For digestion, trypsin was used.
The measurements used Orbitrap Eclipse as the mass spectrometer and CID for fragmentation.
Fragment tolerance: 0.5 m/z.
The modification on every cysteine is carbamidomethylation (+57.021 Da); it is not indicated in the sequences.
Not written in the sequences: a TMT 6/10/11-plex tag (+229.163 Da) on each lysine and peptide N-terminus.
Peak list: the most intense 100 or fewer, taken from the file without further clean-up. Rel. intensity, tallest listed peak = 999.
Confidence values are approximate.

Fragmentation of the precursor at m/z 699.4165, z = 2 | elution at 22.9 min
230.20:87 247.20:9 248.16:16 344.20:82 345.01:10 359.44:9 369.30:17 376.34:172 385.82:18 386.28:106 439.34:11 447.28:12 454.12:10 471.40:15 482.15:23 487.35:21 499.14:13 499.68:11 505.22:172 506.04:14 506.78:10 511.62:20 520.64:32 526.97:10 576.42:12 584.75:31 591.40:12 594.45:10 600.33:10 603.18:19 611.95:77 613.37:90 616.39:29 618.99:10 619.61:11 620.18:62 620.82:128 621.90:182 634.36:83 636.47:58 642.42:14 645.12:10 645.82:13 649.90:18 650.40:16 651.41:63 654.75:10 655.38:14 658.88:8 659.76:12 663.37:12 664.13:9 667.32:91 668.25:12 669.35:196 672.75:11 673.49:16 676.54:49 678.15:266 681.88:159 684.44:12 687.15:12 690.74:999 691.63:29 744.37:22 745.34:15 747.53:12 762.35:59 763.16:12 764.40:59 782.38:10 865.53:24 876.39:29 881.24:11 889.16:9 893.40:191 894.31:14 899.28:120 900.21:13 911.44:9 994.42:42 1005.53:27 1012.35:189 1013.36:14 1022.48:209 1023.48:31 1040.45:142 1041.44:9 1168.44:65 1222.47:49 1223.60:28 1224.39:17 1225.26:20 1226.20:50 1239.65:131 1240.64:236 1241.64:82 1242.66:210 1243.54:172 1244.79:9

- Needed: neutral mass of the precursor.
  1396.818 Da, obtained as 2 × (m/z − 1.00728).

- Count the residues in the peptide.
  7 residues.

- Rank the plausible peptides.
  RIHQEEK (99%)

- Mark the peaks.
  precursor-H2O^2 (690.74); b6 (1022.48); b5 (893.40); y6 (1012.35); y1 (376.34); y2 (505.22); y5 (899.28); b1 (386.28); y3 (634.36); b4 (764.40); y4 (762.35); b3 (636.47); b6 isotope (1023.48); b5-NH3 (876.39); y3-H2O (616.39); b6-NH3 (1005.53); a5 (865.53); b2-NH3 (482.15); y4-H2O (744.37); y2-H2O (487.35); b5 isotope (894.31); y2 isotope (506.04); y6 isotope (1013.36); y5 isotope (900.21); y4 isotope (763.16)

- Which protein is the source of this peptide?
  Septin-8 (Septin8, Q8CHH9), residues 375 to 381.